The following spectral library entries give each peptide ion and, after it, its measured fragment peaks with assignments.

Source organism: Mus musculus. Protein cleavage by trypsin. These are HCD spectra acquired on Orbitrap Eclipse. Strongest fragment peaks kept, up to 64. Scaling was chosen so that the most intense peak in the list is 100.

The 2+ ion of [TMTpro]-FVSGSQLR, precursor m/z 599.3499
120.081 5 imm F
158.093 8 y1-NH3
173.093 8
175.119 27 y1
181.603 10
230.171 10
233.181 5
271.177 5 y2-NH3
283.141 3
284.125 6
288.204 4 y2
305.215 8 tag ion
420.242 5
424.288 4 a1
451.321 11
452.283 18 b1
477.264 6
535.305 4
551.352 13 b2
560.316 6 y5
564.405 6
624.332 5
630.321 4 y6-NH3
634.374 7
638.384 7 b3
647.348 11 y6
693.353 6
695.406 9 b4
711.364 6
746.417 14 y7
747.457 5
762.374 4
764.426 5 b5-H2O
770.400 3
780.385 15
782.437 10 b5
798.396 14
799.464 3
869.469 4
879.454 5
892.484 5 b6-H2O
893.484 7
897.464 4
910.496 14 b6
965.519 6
968.528 12
1019.531 13
1022.545 9
1024.558 3
1025.550 11
1036.555 75
1036.630 6
1037.554 100
1037.633 12
1039.643 4
1040.564 71
1040.639 5
1042.574 68
1042.648 6
1043.648 7
1065.550 3
1066.551 6
1068.559 5
1071.571 5
Chance of being right: 99%

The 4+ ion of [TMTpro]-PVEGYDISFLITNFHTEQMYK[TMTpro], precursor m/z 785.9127
110.071 15 imm H
117.297 7
120.081 40 imm F
136.076 38 imm Y
136.247 8
147.644 9
150.551 8
156.752 10
157.218 11
162.670 9
165.096 8
166.569 9
167.544 9
168.525 9
170.098 9
181.600 100
181.607 50
182.074 10
190.648 11
201.123 14 int. IS
207.863 10
224.085 10
235.108 11 int. SF
271.912 11
273.362 10
288.936 11
299.444 12
305.215 23 tag ion
451.320 48 y1
473.341 17 a2
474.244 11
501.335 62 b2
524.797 13
578.697 12
594.688 11
608.106 13
614.382 25 y2
630.379 48 b3
687.399 44 b4
697.315 12
745.426 17 y3
858.439 15 y11++
895.895 13
909.523 13
965.489 89 b6
1018.284 16
1078.572 16 b7
1103.572 27 y6
1138.399 12
1147.590 13 b8-H2O
1148.603 24
1430.173 12
Chance of being right: 99%

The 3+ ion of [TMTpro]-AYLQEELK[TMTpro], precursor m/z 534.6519
136.076 4 imm Y
153.102 8
181.097 7
181.599 9
181.606 7
201.106 4
203.085 4
229.101 4
230.170 9
233.181 4
240.098 3
241.082 8 int. EE-H2O
245.095 18
259.092 3 int. EE
270.108 8
279.084 5
305.214 7 tag ion
326.703 8
368.174 20
376.136 6
376.251 17 b1
388.288 4
408.127 3
433.172 4
441.180 4
450.316 3
451.320 100 y1
452.283 5
461.304 3
466.773 3 y5-H2O++
484.809 5
502.769 3
502.792 10
505.178 8
511.320 5 a2
522.357 4
539.283 3
539.315 76 b2
564.404 65 y2
606.341 3
624.404 4 a3
635.441 5
652.399 39 b3
669.426 3
675.435 7 y3-H2O
693.446 33 y3
695.404 3
735.341 13
752.415 6
776.485 4
780.457 18 b4
804.480 3 y4-H2O
822.488 11 y4
824.486 27
840.481 5
848.423 3
892.472 4 b5-NH3
907.514 7
908.503 4
909.502 10 b5
912.519 6
913.522 6
971.519 5
1038.540 5 b6
Chance of being right: 99%

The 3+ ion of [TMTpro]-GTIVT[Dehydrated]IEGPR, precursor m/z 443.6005
110.071 3
112.112 5
139.087 2
140.082 2
141.139 5
158.092 3 y1-NH3
167.082 13
169.134 5 int. T[Dehydrated]I-CO
175.119 12 y1
181.599 3
181.606 5
187.144 3
197.128 13 int. T[Dehydrated]I
209.143 5
212.139 3
230.171 3
254.113 4
255.145 17 y2-NH3
265.684 3
268.202 20
269.161 2
272.172 4 y2
299.171 4
305.215 5 tag ion
312.167 15 y3-NH3
329.193 44 y3
334.241 3 a1
362.236 30 b1
373.232 2
377.217 4 y7++
381.286 3
391.244 18
419.257 12
422.285 22
423.198 3
435.289 27 a2
440.225 11 y4-H2O
441.209 6 y4-NH3
445.273 12 b2-H2O
458.236 42 y4
463.284 100 b2
468.220 3
476.333 4
486.317 4
504.328 19
532.342 2
548.373 19 a3
558.357 7 b3-H2O
571.320 7 y5
576.368 39 b3
597.298 5
605.375 4
633.371 18
638.326 6
654.357 8 y6
664.342 2
675.436 9 b4
682.352 35
736.398 3 y7-NH3
753.425 71 y7
763.410 2
866.509 11 y8
967.556 5 y9
1024.579 6
Chance of being right: 90%

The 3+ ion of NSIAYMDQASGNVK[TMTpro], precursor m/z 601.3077
136.076 9 imm Y
145.061 2 int. SG
157.061 5
172.072 3 int. GN
173.129 3
174.088 11 a2
181.602 3
184.072 6 b2-H2O
186.124 3
202.082 17 b2
207.113 6 int. AY-CO
219.113 2
226.119 4
230.170 5
235.108 7 int. AY
238.119 3
244.093 10 int. DQ
247.075 4 int. MD
259.104 5 int. SGN
264.101 2
267.116 5 int. YM-CO
269.161 2
270.145 3
279.146 3
280.130 2
287.172 2 a3
295.112 3 int. YM
297.156 13 b3-H2O
298.140 5 b3-NH3
305.215 5 tag ion
315.130 4 int. DQA
315.167 23 b3
348.192 2 int. IAY
368.193 2 b4-H2O
369.177 3 b4-NH3
375.133 6 int. MDQ
386.204 10 b4
388.288 7
410.138 5 int. YMD
446.171 3 int. MDQA
450.318 5
451.320 100 y1
461.305 3
481.176 3 int. AYMD
504.246 2
531.257 4 b5-H2O
532.241 2 b5-NH3
538.196 3 int. YMDQ
549.267 4 b5
550.389 24 y2
560.373 3
609.234 3
647.405 4 y3-NH3
662.298 2 b6-H2O
663.282 2 b6-NH3
664.432 9 y3
704.427 9 y4-NH3
721.453 16 y4
791.459 9 y5-NH3
795.335 2 b7
808.485 20 y5
862.495 4 y6-NH3
879.522 8 y6
1041.571 2
Chance of being right: 99%